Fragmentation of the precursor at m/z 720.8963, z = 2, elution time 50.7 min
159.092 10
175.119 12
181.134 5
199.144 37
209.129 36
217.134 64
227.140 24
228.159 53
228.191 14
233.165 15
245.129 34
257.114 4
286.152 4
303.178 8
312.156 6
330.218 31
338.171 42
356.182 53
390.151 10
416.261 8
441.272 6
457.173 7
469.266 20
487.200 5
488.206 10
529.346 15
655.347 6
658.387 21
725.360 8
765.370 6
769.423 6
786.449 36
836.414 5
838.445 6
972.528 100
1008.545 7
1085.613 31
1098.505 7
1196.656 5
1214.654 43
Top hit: [Delta:H(2)C(2)]-VTEIWQELLQR [good, 85%]; else anything else [speculative, 15%]
Mods: an acetaldehyde adduct on the N-terminus
Precursor error: +0.5 ppm
Protein match: Superoxide dismutase [Cu-Zn] (SOD3, A0A9L0SUY6)
Position in protein: 94-104
Taxon: Equus caballus
Identified fragments: W immonium (159.092), y1 (175.119), a2 (199.144), b2-H2O (209.129), b2 (227.140), y2-NH3 (286.152), y2 (303.178), b3-H2O (338.171), b3 (356.182), y3 (416.261), a4 (441.272), b4 (469.266), y4 (529.346), b5 (655.347), y5 (658.387), y6-NH3 (769.423), y6 (786.449), y7 (972.528), y8 (1085.613), y9 (1214.654)

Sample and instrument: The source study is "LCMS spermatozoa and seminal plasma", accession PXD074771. The sample was sourced from Equus caballus. Conditions of this sample: material: seminal plasma. The protein sample was treated with trypsin for digestion. The peptide ions were fragmented by HCD; the mass spectrometer was Q Exactive HF.